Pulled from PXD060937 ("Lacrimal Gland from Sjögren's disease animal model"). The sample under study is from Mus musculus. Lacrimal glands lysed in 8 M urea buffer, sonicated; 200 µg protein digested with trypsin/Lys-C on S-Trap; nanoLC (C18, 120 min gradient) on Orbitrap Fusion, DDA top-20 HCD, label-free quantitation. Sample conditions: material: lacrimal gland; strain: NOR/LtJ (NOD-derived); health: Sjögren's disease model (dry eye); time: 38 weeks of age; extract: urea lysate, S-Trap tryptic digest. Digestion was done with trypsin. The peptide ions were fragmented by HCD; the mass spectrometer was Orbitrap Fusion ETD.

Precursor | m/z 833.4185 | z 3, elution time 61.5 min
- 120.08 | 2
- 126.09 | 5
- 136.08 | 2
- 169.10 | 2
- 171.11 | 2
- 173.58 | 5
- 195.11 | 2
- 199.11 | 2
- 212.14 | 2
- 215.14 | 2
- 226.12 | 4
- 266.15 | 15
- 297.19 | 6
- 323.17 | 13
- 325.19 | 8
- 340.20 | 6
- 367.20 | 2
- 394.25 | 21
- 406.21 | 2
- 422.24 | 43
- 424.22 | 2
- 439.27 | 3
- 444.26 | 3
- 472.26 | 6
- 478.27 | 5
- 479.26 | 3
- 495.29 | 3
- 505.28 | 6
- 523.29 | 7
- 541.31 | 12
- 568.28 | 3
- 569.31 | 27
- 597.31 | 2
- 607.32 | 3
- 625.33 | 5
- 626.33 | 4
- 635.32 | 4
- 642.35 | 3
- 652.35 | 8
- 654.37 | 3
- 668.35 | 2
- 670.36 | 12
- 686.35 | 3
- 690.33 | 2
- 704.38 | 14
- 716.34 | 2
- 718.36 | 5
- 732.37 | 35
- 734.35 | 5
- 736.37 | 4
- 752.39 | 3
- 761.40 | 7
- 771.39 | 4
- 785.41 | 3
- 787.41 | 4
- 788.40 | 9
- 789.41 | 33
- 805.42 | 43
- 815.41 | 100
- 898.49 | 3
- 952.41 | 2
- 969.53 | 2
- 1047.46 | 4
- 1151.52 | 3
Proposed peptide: MAEYTHSAGVPSLNAALMHTLQR
Match probability: 60%
Not ruled out: other - 40%
Neutral mass: 2497.234 Da
Labelled peaks:
136.08	imm Y
654.37	y5
785.41	y6
898.49	y7
969.53	y8
1047.46	b10